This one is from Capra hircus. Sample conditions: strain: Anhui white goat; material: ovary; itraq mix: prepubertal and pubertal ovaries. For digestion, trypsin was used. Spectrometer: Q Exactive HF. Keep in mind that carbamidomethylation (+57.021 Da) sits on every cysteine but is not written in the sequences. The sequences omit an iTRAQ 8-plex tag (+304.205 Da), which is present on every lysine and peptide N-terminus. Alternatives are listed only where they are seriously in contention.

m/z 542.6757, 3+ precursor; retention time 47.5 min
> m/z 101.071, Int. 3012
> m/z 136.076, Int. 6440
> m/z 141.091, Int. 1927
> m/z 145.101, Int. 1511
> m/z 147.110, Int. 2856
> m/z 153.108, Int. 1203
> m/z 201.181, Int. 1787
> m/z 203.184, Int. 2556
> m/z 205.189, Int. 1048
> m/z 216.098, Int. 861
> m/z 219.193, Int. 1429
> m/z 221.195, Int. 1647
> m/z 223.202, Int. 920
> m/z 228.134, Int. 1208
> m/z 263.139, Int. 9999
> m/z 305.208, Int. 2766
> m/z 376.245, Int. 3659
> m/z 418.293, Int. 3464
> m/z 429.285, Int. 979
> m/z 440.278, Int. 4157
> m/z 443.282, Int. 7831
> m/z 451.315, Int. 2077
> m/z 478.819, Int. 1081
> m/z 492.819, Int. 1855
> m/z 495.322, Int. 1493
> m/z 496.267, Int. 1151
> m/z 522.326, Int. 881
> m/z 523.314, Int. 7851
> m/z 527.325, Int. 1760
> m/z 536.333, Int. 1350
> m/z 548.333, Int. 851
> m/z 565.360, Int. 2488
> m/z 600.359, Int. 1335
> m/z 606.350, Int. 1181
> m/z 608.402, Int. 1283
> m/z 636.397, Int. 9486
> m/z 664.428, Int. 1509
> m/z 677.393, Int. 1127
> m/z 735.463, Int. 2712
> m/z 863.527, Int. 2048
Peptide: AFLVQVVNK
Confidence: 0.99
Mods: only the fixed ones
Monoisotopic mass: 1625.0126 Da
Precursor error: -4.5 ppm
Intensity explained: 39%
Residues whose order the peaks leave open: none
Assignments: y1 451.315, y2 565.360, y3 664.428, b1 376.245, b2 523.314, b3 636.397, b4 735.463, b5 863.527, y2-17 548.333, a2 495.322, a3 608.402, Q immonium 101.071, whole tag 305.208